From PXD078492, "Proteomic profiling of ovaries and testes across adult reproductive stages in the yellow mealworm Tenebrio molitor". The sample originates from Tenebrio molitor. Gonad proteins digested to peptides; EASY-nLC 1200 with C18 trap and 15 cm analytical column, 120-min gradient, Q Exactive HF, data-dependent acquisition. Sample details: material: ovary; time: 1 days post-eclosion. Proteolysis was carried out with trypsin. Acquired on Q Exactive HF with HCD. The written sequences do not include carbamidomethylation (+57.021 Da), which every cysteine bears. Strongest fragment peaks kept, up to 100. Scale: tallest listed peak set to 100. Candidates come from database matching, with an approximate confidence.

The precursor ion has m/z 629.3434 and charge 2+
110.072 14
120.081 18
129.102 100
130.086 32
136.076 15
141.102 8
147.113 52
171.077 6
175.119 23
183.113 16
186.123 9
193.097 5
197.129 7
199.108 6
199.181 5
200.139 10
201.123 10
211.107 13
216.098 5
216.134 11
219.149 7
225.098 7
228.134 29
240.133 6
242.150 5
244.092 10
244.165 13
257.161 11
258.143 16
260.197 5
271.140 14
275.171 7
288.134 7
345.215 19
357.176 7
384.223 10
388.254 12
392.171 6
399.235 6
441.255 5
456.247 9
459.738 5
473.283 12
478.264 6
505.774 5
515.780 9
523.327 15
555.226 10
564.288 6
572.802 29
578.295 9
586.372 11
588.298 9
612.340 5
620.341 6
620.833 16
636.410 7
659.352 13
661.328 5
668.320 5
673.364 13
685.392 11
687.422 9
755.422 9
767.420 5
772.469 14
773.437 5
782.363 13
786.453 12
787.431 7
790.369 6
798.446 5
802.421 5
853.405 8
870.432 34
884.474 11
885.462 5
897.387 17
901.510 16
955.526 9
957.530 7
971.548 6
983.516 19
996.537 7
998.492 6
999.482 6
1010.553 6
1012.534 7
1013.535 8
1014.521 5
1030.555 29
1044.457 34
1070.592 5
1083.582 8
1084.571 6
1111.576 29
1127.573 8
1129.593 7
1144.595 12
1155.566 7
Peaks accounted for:
mz,ion
147.113,y1
275.171,y2
388.254,y3
772.469,y6
901.510,y7
1030.555,y8
515.780,y8(2+)
1144.595,y9
572.802,y9(2+)
228.134,b2
357.176,b3
870.432,b7
983.516,b8
1111.576,b9
129.102,y1-H2O
130.086,y1-NH3
257.161,y2-H2O
258.143,y2-NH3
1012.534,y8-H2O
1013.535,y8-NH3
1127.573,y9-NH3
564.288,y9-NH3(2+)
211.107,b2-NH3
853.405,b7-NH3
200.139,a2
955.526,a8
1083.582,a9
620.341,prec-H2O(2+)
620.833,prec-NH3(2+)
399.235,internal-ELR
Top candidate: LNEELRDLQK
Confidence: very high
Elemental formula: C53H92N16O19
Intensity explained: 47%
Protein match: Tropomyosin (GEV33_007527, A0A482D3R9)
Residues: 39-48
Precursor neutral mass: 1256.672 Da
Order not fixed by the main ion series: L5-D7